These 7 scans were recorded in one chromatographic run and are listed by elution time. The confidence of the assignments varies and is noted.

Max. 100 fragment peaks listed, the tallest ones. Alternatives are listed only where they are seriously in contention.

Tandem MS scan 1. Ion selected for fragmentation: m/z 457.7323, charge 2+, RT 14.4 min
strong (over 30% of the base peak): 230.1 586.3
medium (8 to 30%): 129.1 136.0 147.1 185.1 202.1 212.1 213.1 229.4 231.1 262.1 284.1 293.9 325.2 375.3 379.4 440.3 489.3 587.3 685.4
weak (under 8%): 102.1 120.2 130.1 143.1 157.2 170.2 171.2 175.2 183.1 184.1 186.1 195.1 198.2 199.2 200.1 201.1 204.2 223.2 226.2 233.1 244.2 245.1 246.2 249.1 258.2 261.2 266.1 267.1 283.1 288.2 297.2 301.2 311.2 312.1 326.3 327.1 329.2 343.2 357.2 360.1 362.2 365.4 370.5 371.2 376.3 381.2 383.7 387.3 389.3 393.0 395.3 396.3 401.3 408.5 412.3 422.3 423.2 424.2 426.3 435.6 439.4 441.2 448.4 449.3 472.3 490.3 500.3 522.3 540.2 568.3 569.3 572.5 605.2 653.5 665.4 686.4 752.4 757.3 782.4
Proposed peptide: N[Deamidated]NVPNIDK
Certainty: 75%
Not ruled out: NN[Deamidated]VPNIDK (prob. 20%)
Annotation for the leading candidate: y1-H2O 129.1 | y1 147.1 | a2 202.1 | b2-H2O 212.1 | b2 230.1 | y2 262.1 | y5 2+ 293.9 | a3 301.2 | b3-H2O 311.2 | b3 329.2 | y3-H2O 357.2 | y3 375.3 | y3 iso1 376.3 | b4 426.3 | y4-NH3 472.3 | y4 489.3 | y4 iso1 490.3 | b5 540.2 | y5-H2O 568.3 | y5 586.3 | y5 iso1 587.3 | y6 685.4 | y6 iso1 686.4

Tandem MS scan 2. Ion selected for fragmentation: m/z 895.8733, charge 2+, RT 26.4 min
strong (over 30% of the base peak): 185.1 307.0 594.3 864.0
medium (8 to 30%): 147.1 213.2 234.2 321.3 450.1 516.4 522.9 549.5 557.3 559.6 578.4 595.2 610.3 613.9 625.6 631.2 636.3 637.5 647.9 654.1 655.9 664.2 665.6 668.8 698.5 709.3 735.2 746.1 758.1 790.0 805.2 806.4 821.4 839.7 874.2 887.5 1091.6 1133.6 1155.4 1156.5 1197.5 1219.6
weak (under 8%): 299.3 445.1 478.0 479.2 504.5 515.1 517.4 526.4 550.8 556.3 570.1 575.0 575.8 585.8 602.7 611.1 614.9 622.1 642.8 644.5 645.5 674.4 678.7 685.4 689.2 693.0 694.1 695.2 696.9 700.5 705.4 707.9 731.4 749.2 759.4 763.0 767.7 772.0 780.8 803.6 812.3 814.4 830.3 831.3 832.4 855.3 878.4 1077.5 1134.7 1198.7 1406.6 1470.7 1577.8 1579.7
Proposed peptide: LVEDDPM[Oxidation]TTDWESSK and a sodium ion in place of a proton (+21.982 Da), position not fixed by the fragments
Certainty: 90%
Not ruled out: none found
Annotation: y1 147.1 | a2 185.1 | b2 213.2 | y2 234.2 | y3 321.3 | y4 450.1 | b5 594.3 | b5 iso1 595.2 | y5 636.3 | y5 iso1 637.5 | y13 2+ 790.0 | b10 1155.4 | b10 iso1 1156.5 | y10 1197.5 | y10 iso1 1198.7 | b12 1470.7

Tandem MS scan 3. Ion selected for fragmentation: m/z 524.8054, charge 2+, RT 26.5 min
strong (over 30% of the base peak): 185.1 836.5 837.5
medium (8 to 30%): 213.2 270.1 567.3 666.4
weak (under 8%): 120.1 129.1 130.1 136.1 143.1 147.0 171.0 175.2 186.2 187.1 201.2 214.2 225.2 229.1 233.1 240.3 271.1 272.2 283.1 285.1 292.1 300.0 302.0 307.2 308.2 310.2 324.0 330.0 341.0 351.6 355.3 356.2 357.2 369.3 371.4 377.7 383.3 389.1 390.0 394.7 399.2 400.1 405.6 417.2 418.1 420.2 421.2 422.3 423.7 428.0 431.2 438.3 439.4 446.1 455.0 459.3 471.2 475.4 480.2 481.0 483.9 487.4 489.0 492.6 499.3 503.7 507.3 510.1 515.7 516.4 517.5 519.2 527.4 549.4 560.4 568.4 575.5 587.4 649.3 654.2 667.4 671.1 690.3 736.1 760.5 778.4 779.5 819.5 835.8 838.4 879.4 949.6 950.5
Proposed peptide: VIGIVQ[Deamidated]QYK
Certainty: 95%
Not ruled out: none found
Elemental formula: C49H81N11O14
Bond coverage: 8 of 8
Annotation: y1-H2O 129.1 | Imm-Y 136.1 | y1 147.0 | a2 185.1 | b2 213.2 | b3 270.1 | y2 310.2 | a4 355.3 | y3-NH3 421.2 | y3 438.3 | y3 iso1 439.4 | y4 567.3 | y4 iso1 568.4 | y5 666.4 | y5 iso1 667.4 | y6 779.5 | y7 836.5 | y7 iso1 837.5 | y8 949.6 | y8 iso1 950.5

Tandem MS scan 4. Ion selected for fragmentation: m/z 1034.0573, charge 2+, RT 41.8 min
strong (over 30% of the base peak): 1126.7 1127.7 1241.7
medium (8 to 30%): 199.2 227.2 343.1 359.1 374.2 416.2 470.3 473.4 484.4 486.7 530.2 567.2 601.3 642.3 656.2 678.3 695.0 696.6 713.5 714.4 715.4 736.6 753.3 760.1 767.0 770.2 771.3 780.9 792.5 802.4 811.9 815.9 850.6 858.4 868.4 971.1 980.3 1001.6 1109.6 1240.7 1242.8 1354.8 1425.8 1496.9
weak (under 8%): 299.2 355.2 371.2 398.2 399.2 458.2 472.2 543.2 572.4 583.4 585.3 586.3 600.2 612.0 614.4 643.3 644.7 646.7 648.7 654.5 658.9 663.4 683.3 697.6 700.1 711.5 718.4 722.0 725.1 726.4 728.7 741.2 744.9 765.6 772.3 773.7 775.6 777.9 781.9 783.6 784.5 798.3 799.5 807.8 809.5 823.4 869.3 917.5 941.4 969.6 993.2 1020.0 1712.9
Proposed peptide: LLQTDAAIN[Deamidated]PGNSGGALVNIK
Certainty: 85%
Not ruled out: LLQTDAAINPGN[Deamidated]SGGALVNIK (prob. 10%)
Elemental formula: C89H151N25O31
Bond coverage: 11 of 20
Annotation for the leading candidate: a2 199.2 | b2 227.2 | b3 355.2 | y3 374.2 | y4 473.4 | y5 586.3 | a6 614.4 | b6 642.3 | b7 or y15 2+ 713.5 | b8-NH3 809.5 | y9 858.4 | b9 941.4 | y12-NH3 1109.6 | y12 1126.7 | y12 iso1 1127.7 | y13 1241.7 | y13 iso1 1242.8 | y14 1354.8 | y15 1425.8 | y16 1496.9 | y18 1712.9

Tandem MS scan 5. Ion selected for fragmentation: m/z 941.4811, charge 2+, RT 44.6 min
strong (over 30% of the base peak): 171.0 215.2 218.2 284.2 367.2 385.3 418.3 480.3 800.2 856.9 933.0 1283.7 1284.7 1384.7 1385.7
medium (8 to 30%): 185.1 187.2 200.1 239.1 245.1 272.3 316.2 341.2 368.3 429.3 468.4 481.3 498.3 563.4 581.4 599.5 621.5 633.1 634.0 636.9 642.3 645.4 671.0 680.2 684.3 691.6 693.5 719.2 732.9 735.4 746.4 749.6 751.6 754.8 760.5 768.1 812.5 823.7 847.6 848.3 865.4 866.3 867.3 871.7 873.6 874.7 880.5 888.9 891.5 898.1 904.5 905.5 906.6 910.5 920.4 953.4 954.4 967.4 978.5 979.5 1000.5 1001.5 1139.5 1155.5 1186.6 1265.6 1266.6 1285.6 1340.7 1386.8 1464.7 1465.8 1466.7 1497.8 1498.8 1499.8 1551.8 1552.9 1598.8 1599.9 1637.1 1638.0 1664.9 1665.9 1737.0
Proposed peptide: AVLTITPADSPNFDSIAK and a sodium ion in place of a proton (+21.982 Da), position not fixed by the fragments
Certainty: 90%
Not ruled out: none found
Annotation: b2 171.0 | y2-H2O 200.1 | y2 218.2 | b3 284.2 | b4-H2O 367.2 | b4-H2O iso1 368.3 | b4 385.3 | y4 418.3 | b5-H2O 480.3 | b5-H2O iso1 481.3 | b5 498.3 | b6-H2O 581.4 | b6 599.5 | y12 2+ 642.3 | b8-H2O or y14 2+ 749.6 | y15 2+ 800.2 | y16 2+ 856.9 | y8 891.5 | b9 904.5 | b9 iso1 905.5 | y9 978.5 | y9 iso1 979.5 | y11 1186.6 | y12-H2O 1265.6 | y12-NH3 1266.6 | y12 1283.7 | y12 iso1 1284.7 | y13 1384.7 | y13 iso1 1385.7 | b14 1464.7 | b14 iso1 1465.8 | y14 1497.8 | b15 1551.8 | b15 iso1 1552.9 | y15 1598.8 | b16 1664.9 | b16 iso1 1665.9

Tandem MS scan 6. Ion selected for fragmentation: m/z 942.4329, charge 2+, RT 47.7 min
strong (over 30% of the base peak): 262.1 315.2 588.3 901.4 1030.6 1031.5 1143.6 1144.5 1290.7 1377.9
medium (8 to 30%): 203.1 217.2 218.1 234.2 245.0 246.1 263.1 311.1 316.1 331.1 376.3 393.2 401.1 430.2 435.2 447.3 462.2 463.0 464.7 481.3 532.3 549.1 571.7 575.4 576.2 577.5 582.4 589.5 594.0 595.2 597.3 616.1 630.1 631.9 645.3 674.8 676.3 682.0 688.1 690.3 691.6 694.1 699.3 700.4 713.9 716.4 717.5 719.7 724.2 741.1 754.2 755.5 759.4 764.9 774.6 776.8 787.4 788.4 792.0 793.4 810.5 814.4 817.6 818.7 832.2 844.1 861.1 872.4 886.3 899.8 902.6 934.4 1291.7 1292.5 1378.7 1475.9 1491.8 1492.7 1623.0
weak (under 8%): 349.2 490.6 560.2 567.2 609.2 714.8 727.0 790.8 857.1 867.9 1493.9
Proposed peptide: FNMNSFLQ[Deamidated]NAQSADPAK
Certainty: 70%
Not ruled out: FNMNSFLQN[Deamidated]AQSADPAK (prob. 20%); FNMNSFLQNAQ[Deamidated]SADPAK (prob. 5%)
Annotation for the leading candidate: a2 234.2 | b2-NH3 245.0 | b2 262.1 | y3 315.2 | b3 393.2 | y4 430.2 | y6 588.3 | y6 iso1 589.5 | y7 716.4 | y7 iso1 717.5 | y8 787.4 | y8 iso1 788.4 | y9 901.4 | y9 iso1 902.6 | y10 1030.6 | y10 iso1 1031.5 | y11 1143.6 | y11 iso1 1144.5 | y12 1290.7 | y12 iso1 1291.7 | y13 1377.9 | y13 iso1 1378.7 | y14 1491.8

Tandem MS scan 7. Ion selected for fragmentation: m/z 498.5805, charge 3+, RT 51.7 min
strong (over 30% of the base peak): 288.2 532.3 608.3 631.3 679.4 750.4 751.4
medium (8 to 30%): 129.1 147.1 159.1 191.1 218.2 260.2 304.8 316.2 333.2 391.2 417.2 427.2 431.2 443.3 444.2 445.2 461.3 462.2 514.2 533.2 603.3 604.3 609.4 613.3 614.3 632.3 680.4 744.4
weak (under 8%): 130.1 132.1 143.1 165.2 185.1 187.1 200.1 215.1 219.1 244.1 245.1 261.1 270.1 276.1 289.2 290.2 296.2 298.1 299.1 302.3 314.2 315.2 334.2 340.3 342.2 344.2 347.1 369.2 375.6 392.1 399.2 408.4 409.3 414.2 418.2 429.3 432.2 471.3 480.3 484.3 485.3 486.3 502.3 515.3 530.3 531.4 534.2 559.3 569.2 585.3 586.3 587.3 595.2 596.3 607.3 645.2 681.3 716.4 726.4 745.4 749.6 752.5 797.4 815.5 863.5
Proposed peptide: TWEDVIAAFQN[Deamidated]AK
Certainty: 90%
Not ruled out: TWEDVIAAFQ[Deamidated]NAK (prob. 10%)
Elemental formula: C68H100N16O22
Bond coverage: 11 of 12
Annotation for the leading candidate: y1-H2O 129.1 | y1 147.1 | Imm-W 159.1 | y2 218.2 | a2 260.2 | b2-H2O 270.1 | b2 288.2 | y5 2+ 304.8 | y3-NH3 or b5 2+ 316.2 | y3 333.2 | b3 417.2 | b3 iso1 418.2 | y4-H2O 443.3 | y4 461.3 | b4-H2O 514.2 | b4 532.3 | b4 iso1 533.2 | a5 603.3 | y5 608.3 | y5 iso1 609.4 | b5-H2O 613.3 | b5-H2O iso1 614.3 | b5 631.3 | b5 iso1 632.3 | y6 679.4 | y6 iso1 680.4 | b6 744.4 | b6 iso1 745.4 | y7 750.4 | y7 iso1 751.4 | b7 815.5 | y8 863.5

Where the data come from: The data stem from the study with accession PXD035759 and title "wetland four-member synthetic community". The peptides result from digestion with trypsin. Acquisition details: instrument LTQ Orbitrap Elite, fragmentation HCD. Expect fragment mass errors of up to 0.5 m/z.